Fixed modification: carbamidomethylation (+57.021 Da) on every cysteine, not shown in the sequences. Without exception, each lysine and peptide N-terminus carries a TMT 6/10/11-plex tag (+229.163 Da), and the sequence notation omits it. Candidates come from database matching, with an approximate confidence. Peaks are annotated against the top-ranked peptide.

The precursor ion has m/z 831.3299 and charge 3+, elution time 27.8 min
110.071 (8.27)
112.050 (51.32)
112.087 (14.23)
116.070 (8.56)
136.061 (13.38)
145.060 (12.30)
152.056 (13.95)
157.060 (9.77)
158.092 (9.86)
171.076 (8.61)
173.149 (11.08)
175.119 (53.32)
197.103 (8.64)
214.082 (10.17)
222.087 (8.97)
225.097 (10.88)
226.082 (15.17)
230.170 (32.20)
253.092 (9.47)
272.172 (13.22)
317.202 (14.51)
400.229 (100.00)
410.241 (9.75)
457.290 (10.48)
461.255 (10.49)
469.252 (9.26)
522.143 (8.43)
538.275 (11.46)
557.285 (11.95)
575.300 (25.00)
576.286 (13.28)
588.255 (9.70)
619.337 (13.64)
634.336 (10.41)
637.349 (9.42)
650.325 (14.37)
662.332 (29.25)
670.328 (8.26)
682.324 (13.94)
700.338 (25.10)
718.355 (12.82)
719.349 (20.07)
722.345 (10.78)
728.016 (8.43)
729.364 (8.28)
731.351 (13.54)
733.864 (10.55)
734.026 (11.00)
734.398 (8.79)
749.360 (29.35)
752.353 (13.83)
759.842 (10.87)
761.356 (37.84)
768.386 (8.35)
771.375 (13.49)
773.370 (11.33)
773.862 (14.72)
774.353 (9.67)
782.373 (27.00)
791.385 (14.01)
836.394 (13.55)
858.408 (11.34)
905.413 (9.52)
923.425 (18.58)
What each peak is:
- 175.119: y1
- 400.229: y4
- 317.202: b1
- 461.255: b3
- 575.300: b4
- 662.332: b5
- 749.360: b6
- 836.394: b7
- 923.425: b8
- 158.092: y1-NH3
- 469.252: y5-H3PO4
- 700.338: y8-H3PO4
- 771.375: y9-H3PO4
- 858.408: y10-H3PO4
- 557.285: b4-H2O
- 731.351: b6-H2O
- 905.413: b8-H2O
- 634.336: a5
- 112.087: imm(R-NH3)
- 230.170: intact tag
Putative peptide: SSGNSSSSGSGSGS[Phospho]TSAGSSS[Phospho]PGAR [25%]; else SSGNSSSSGSGSGST[Phospho]SAGSSS[Phospho]PGAR [25%]; else SSGNSSSSGS[Phospho]GSGSTSAGSSS[Phospho]PGAR [20%]; else SSGNSSSSGSGS[Phospho]GSTSAGSSS[Phospho]PGAR [15%]
Neutral mass: 2490.968 Da

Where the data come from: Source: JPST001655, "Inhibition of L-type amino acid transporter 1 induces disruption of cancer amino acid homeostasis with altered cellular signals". Species sampled: Homo sapiens. Conditions of this sample: material: biliary tract cancer cells; strain: KKU-100; time: 15 min; extract: Fe(III)-IMAC phosphopeptide enrichment. The protease here was trypsin. Spectra from Q Exactive.